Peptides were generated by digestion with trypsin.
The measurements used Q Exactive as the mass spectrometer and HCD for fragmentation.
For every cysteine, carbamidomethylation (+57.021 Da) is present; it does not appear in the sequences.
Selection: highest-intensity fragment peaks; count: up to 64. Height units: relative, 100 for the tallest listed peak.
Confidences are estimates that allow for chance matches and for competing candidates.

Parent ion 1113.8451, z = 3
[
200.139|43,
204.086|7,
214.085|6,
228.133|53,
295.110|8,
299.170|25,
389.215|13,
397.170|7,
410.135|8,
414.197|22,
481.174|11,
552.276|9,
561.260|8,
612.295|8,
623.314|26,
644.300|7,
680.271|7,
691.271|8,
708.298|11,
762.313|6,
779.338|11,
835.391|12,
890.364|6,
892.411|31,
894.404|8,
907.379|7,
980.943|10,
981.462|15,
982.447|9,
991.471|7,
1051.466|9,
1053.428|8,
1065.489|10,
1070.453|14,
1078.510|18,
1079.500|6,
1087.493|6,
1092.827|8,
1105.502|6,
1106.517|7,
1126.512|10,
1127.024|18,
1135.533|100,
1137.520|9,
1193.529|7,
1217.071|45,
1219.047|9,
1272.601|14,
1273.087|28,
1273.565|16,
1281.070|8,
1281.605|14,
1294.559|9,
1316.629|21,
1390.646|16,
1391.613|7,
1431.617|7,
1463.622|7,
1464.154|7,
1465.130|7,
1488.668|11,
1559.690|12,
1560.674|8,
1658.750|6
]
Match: NLADFM(ox)AQYPATNVEVAGHTDSVGPDAYNQK
Probability: 99%
Theoretical neutral mass: 3338.5150 Da | Bonds covered: 20 of 30 | Precursor neutral mass: 3338.513 Da | Order not shown by the fragments: N1-L2, P10-V14, G18-T20, P25-D26, N29-K31
Annotation:
[
200.139|43 "a2",
204.086|7 "?",
214.085|6 "?",
228.133|53 "b2",
295.110|8 "internal-FM(ox)",
299.170|25 "b3",
389.215|13 "y3",
397.170|7 "b4-NH3",
410.135|8 "internal-DFM(ox)",
414.197|22 "b4",
481.174|11 "internal-ADFM(ox)",
552.276|9 "y4",
561.260|8 "b5",
612.295|8 "internal-PATNVE",
623.314|26 "y5",
644.300|7 "b6-CH4SO",
680.271|7 "?",
691.271|8 "b6-NH3",
708.298|11 "b6",
762.313|6 "b7-NH3",
779.338|11 "b7",
835.391|12 "y7",
890.364|6 "b8-NH3",
892.411|31 "y8",
894.404|8 "y17++",
907.379|7 "?",
980.943|10 "?",
981.462|15 "?",
982.447|9 "?",
991.471|7 "y9",
1051.466|9 "?",
1053.428|8 "b9-NH3",
1065.489|10 "b20-NH3++",
1070.453|14 "b9",
1078.510|18 "y10",
1079.500|6 "?",
1087.493|6 "?",
1092.827|8 "?",
1105.502|6 "?",
1106.517|7 "?",
1126.512|10 "y22-H2O++",
1127.024|18 "y22-NH3++",
1135.533|100 "y22++",
1137.520|9 "?",
1193.529|7 "y11",
1217.071|45 "y23++",
1219.047|9 "?",
1272.601|14 "y24-NH3++",
1273.087|28 "?",
1273.565|16 "?",
1281.070|8 "?",
1281.605|14 "?",
1294.559|9 "?",
1316.629|21 "y25++",
1390.646|16 "?",
1391.613|7 "?",
1431.617|7 "?",
1463.622|7 "?",
1464.154|7 "?",
1465.130|7 "?",
1488.668|11 "y14",
1559.690|12 "y15",
1560.674|8 "?",
1658.750|6 "y16"
]